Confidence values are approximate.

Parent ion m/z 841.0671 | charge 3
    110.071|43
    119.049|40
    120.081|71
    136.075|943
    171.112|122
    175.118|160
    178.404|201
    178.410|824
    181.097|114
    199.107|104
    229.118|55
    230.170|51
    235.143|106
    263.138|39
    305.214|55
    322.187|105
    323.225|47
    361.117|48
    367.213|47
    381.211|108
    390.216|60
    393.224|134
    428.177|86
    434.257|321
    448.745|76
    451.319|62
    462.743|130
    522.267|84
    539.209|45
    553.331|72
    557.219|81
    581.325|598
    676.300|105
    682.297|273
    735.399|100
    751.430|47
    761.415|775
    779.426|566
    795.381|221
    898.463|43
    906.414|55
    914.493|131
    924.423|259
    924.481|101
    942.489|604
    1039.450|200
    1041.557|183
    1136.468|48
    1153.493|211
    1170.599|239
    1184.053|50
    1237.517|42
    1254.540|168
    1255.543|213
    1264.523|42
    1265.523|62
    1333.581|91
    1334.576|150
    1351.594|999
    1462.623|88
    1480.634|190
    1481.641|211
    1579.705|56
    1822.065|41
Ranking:
1. (tmtpro)-EFPTYVEPTNDEIC(cam)EAFR - 0.99
Modified residues: a TMTpro tag on the N-terminus and carbamidomethylation on C14
Calculated mass: 2520.1803 Da
Matched intensity: 82%
Bonds covered: 16 of 17
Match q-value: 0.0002
Residues whose order the peaks leave open: P3-T4
Peak labels: 120.081 -> imm(F), 136.075 -> imm(Y), 171.112 -> int(PT-CO), 175.118 -> y1, 181.097 -> int(PT-H2O), 199.107 -> int(PT), 229.118 -> int(VE), 235.143 -> int(YV-CO), 263.138 -> int(YV), 305.214 -> intact tag, 322.187 -> y2, 361.117 -> int(C(cam)EA), 393.224 -> y3, 428.177 -> int(PTND), 434.257 -> b1, 522.267 -> y4, 553.331 -> a2, 557.219 -> int(PTNDE), 581.325 -> b2, 676.300 -> y11^2, 682.297 -> y5, 751.430 -> a4, 761.415 -> b4-H2O, 779.426 -> b4, 795.381 -> y6, 906.414 -> y7-H2O, 914.493 -> a5, 924.423 -> y7, 924.481 -> b5-H2O, 942.489 -> b5, 1039.450 -> y8, 1041.557 -> b6, 1136.468 -> y9-NH3, 1153.493 -> y9, 1170.599 -> b7, 1237.517 -> y10-NH3, 1254.540 -> y10, 1255.543 -> y10 M+1, 1333.581 -> y11-H2O, 1334.576 -> y11-NH3, 1351.594 -> y11, 1462.623 -> y12-H2O, 1480.634 -> y12, 1481.641 -> y12 M+1, 1579.705 -> y13

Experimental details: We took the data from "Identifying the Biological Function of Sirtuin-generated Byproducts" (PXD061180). This sample is of Homo sapiens origin. enzyme=trypsin. Data were collected with HCD fragmentation on Orbitrap Fusion Lumos.